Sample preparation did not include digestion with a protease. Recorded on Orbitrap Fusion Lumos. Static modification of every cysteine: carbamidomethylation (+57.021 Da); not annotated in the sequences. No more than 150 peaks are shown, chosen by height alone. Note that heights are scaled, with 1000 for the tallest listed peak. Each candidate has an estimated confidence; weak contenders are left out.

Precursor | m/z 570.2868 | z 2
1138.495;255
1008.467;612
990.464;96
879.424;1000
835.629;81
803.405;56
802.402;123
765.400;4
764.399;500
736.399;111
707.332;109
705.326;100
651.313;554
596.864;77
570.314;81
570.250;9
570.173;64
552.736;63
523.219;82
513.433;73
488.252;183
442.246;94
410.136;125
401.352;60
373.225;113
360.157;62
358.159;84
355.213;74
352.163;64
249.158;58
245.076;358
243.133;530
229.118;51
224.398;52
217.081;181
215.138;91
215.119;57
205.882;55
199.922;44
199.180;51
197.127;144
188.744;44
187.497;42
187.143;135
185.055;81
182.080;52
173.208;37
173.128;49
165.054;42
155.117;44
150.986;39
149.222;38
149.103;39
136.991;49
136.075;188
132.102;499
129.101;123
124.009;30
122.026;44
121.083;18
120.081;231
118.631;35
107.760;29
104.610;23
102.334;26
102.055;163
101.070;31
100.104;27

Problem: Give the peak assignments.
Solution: [(132.10, "y1 +L"), (373.23, "b3 +KLM"), (488.25, "b4 +D"), (651.31, "b5 +Y"), (764.40, "b6 +I"), (879.42, "b7 +D"), (1008.47, "b8 +E"), (243.13, "y2-H2O"), (358.16, "y3-H2O"), (355.21, "b3-H2O"), (990.46, "b8-H2O"), (736.40, "a6"), (217.08, "int(DE-CO)"), (229.12, "int(ID)"), (245.08, "int(DE)"), (360.16, "int(LMD)"), (410.14, "int(MDY)"), (523.22, "int(LMDY)"), (102.06, "imm. E"), (136.08, "imm. Y"), (765.40, "b6 M+1")]

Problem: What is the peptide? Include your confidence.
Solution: KLMDYIDEL, probability 99%

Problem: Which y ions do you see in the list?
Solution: y1.